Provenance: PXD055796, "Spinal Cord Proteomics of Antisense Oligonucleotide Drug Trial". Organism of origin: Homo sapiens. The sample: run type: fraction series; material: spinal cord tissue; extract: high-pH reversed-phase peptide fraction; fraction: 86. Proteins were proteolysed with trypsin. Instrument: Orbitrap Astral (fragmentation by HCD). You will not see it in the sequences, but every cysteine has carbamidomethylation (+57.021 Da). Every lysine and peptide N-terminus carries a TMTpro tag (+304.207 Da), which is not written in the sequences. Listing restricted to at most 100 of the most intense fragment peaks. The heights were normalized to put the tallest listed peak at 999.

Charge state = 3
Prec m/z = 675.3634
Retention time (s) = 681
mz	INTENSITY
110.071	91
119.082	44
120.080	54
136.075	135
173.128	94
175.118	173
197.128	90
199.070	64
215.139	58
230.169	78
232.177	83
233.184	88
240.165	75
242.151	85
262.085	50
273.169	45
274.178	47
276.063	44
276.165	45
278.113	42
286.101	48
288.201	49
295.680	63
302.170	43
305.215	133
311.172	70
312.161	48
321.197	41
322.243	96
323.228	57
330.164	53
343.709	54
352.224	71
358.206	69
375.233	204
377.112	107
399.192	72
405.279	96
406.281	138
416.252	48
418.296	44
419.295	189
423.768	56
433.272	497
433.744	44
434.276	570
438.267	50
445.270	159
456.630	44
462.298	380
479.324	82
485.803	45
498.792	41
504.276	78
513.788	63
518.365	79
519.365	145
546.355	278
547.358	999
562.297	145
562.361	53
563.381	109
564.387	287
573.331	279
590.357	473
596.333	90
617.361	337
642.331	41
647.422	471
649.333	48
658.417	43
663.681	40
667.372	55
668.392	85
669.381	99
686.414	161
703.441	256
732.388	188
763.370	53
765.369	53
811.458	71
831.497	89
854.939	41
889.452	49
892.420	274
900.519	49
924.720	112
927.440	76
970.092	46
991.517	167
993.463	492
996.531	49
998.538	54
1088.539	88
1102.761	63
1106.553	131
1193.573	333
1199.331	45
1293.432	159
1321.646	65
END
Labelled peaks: y1 175.118, y2 288.201, b2(2+) 295.680, internal-SLT 302.170, tag ion 305.215, internal-LES 330.164, b3-NH3(2+) 343.709, b3(2+) 352.224, y3-NH3 358.206, y3 375.233, internal-TCD 377.112, b4(2+) 416.252, b1 462.298, y4 504.276, a2 562.361, b2-NH3 573.331, b2 590.357, y5 617.361, b3-NH3 686.414, b3 703.441, y6 732.388, b4 831.497, y7 892.420, b5-H2O 900.519, y8 993.463, y9-H2O 1088.539, y9 1106.553, y10 1193.573, y11 1321.646
Possible peptides: {"R[Deamidated]QLQSLTCDLESLR": "90%"}
Modifications: citrullination on R1; Elemental formula: C78[13C]7H147N23[15N]2O29S; Calculated mass: 2023.0693 Da; Matched intensity: 38%; Bond coverage: 13 of 13; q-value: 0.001; Order not shown by the fragments: none